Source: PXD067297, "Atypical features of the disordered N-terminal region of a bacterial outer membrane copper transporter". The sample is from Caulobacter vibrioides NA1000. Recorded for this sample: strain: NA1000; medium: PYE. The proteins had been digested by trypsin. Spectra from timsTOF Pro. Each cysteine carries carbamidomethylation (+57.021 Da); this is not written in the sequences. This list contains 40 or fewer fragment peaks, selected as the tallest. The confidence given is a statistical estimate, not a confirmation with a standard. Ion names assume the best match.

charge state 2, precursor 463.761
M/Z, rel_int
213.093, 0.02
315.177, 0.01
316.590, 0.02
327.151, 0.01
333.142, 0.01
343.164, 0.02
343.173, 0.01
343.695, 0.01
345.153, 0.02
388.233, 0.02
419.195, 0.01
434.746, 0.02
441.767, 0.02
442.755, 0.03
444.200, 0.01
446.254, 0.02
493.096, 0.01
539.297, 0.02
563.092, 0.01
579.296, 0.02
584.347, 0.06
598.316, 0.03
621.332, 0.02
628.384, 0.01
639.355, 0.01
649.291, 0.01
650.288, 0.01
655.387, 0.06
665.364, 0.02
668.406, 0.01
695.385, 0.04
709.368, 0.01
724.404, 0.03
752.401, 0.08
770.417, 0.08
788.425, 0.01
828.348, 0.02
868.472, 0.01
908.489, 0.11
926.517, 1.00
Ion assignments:
388.233,y4
584.347,y6
655.387,y7
770.417,y8
343.173,b3
539.297,b5
695.385,b7
752.401,b8
579.296,b6-NH3
315.177,a3
926.517,p
Top candidate: RDAPVGVGR (prob. 0.99)
Chemical formula: C38H67N15O12
Theoretical neutral mass: 925.5094 Da
Matched intensity: 71%
Cleavages seen: 6 of 8
Protein's organism: Caulobacter vibrioides
Precursor neutral mass: 925.507 Da